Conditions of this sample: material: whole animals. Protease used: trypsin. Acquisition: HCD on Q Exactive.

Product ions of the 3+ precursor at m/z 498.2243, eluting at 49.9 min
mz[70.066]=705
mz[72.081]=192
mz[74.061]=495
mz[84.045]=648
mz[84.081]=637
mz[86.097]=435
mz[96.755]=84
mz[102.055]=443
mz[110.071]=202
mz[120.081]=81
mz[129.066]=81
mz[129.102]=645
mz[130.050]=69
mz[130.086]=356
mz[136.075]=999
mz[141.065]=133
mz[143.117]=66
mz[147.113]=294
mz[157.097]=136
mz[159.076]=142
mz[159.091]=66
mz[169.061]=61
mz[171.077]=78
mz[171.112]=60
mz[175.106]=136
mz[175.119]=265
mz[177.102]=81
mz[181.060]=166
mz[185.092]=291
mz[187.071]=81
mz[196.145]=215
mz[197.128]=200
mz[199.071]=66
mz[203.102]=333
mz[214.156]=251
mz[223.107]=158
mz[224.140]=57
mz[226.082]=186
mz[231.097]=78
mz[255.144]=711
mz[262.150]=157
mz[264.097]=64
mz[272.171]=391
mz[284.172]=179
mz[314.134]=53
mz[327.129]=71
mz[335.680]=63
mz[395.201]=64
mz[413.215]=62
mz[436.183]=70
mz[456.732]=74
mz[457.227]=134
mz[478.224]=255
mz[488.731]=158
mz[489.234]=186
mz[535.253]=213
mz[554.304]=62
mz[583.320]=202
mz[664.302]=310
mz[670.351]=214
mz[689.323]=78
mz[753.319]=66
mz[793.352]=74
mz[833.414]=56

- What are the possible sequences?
  1) ENTEGEYSGIEHK (99%)

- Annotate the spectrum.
  y1 +K	147.11
y1++	74.06
y2 +H	284.17
y3 +E	413.22
y5 +GI	583.32
y6 +S	670.35
y6++	335.68
y7 +Y	833.41
y1-H2O	129.10
y1-NH3	130.09
y3-H2O	395.20
b2-H2O	226.08
b3-H2O	327.13
a1	102.06
E-H2O immonium	84.05
K-NH3 immonium	84.08
L/I immonium	86.10
H immonium	110.07
Y immonium	136.08

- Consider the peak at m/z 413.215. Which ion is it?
  m/z 413.215 represents y3, namely the last 3 residues (EHK), charge 1+.

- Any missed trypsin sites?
  Missed cleavages: none.